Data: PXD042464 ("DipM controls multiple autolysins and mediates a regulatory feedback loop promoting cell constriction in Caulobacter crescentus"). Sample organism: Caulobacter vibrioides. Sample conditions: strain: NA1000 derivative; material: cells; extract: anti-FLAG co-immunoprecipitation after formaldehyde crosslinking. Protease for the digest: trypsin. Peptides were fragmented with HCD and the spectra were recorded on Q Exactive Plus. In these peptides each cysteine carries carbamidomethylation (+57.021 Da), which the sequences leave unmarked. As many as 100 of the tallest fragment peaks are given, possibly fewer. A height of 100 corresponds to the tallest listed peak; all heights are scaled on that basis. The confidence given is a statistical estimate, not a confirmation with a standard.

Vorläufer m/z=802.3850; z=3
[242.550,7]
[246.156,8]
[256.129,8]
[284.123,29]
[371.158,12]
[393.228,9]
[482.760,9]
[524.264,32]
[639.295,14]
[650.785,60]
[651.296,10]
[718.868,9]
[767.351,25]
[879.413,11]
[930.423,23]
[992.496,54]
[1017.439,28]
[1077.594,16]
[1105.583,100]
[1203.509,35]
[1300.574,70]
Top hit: TTLEDRYLLPGESYQDMFAR, 99%
Mods: none
Formula: C106H161N27O35S
Mass error: -1.6 ppm
Share of listed intensity explained: 92%
Cleavages seen: 11 of 19
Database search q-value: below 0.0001
Taxon: Caulobacter vibrioides
Precursor neutral mass: 2404.133 Da
Residues whose order the peaks leave open: T1-Y7, G11-E12, A19-R20
Assignments:
1105.583,b9
1300.574,y11
650.785,y11²⁺
992.496,b8
1203.509,y10
524.264,y4
284.123,internal PGE
1017.439,y8
767.351,y6
930.423,y7
1077.594,a9
639.295,y5
371.158,internal PGES
879.413,b7
393.228,y3
246.156,y2